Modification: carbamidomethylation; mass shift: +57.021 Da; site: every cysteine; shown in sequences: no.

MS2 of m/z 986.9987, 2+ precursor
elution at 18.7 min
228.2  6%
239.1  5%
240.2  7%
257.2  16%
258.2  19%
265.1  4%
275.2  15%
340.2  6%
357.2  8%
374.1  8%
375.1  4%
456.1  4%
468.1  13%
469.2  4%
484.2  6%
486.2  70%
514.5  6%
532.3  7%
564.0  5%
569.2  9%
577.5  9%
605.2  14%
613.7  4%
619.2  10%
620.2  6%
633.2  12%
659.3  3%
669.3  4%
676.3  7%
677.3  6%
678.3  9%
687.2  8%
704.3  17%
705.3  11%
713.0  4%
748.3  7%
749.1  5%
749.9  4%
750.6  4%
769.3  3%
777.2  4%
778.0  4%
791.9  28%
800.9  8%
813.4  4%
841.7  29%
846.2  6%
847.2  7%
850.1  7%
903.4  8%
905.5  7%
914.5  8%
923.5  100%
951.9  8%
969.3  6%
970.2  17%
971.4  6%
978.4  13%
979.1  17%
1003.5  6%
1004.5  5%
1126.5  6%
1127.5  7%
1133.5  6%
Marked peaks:
* 275.2 = y2
* 374.1 = y3
* 532.3 = y5
* 619.2 = y6
* 748.3 = y7
* 1003.5 = y10
* 951.9 = y18^2
* 340.2 = b4
* 468.1 = b5
* 605.2 = b6
* 704.3 = b7
* 1126.5 = b11
* 258.2 = y2-NH3
* 357.2 = y3-NH3
* 265.1 = b3-H2O
* 687.2 = b7-NH3
* 676.3 = a7
* 813.4 = a8
* 469.2 = b5 isotope
Sequence: APNGQHVHEGVVESGTVQK
P(correct): 0.99
Elemental formula: C83H133N27O29
Intensity explained: 25%
Bonds covered: 12 of 18
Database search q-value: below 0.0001
Protein: Alanine--tRNA ligase (alaS, O34526)
Protein's organism: Bacillus subtilis
Neutral mass: 1971.983 Da

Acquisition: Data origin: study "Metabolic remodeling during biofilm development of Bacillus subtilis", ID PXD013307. This sample is of Bacillus subtilis subsp. subtilis NCIB 3610 = ATCC 6051 = DSM 10 origin. Conditions of this sample: strain: NCIB 3610; material: pellicle biofilm cells; time: 32 h. Digest: trypsin. Fragmentation used: HCD. The fragment scans are low resolution (about ±0.5 m/z).